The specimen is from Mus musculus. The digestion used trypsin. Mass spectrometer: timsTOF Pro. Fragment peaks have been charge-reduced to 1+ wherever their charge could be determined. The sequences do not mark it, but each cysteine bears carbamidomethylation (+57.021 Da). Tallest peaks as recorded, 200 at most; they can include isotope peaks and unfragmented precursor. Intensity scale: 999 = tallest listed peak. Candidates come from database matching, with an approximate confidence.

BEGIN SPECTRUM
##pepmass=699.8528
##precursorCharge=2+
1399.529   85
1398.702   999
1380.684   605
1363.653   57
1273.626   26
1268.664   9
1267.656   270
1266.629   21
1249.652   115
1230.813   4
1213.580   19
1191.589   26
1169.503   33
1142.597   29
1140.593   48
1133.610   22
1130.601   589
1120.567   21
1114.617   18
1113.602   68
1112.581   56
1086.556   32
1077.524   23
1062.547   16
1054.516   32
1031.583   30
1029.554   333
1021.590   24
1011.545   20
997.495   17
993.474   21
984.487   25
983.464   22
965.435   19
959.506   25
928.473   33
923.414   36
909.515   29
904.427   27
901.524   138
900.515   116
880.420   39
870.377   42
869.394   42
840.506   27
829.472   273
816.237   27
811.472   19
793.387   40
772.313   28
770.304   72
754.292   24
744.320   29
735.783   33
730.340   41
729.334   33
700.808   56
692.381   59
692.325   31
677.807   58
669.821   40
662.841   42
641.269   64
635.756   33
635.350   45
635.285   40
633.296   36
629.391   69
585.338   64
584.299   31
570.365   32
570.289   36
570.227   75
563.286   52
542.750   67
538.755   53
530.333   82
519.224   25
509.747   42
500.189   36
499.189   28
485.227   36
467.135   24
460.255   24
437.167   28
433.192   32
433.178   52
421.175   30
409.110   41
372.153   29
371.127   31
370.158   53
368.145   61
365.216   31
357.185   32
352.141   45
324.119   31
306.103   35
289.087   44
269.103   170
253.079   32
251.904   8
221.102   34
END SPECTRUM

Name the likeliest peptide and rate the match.
  MHTEAAEVLLER, 0.99

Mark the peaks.
b2 at 269.103; b3-H2O at 352.141; b3 at 370.158; b4 at 499.189; y4 at 530.333; b5 at 570.227; y5 at 629.391; b6 at 641.269; b7 at 770.304; y7-H2O at 811.472; y7 at 829.472; b8 at 869.394; y8 at 900.515; y9-H2O at 1011.545; y9 at 1029.554; b10-H2O at 1077.524; y10-H2O at 1112.581; y10 at 1130.601; y11-H2O at 1249.652; y11 at 1267.656; y11 M+1 at 1268.664; precursor at 1398.702

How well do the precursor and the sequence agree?
Calculated m/z: 699.8559; error: -4.5 ppm.

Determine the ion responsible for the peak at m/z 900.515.
Ion y8 is the peak at m/z 900.515: the last 8 residues (AAEVLLER), charge 1+.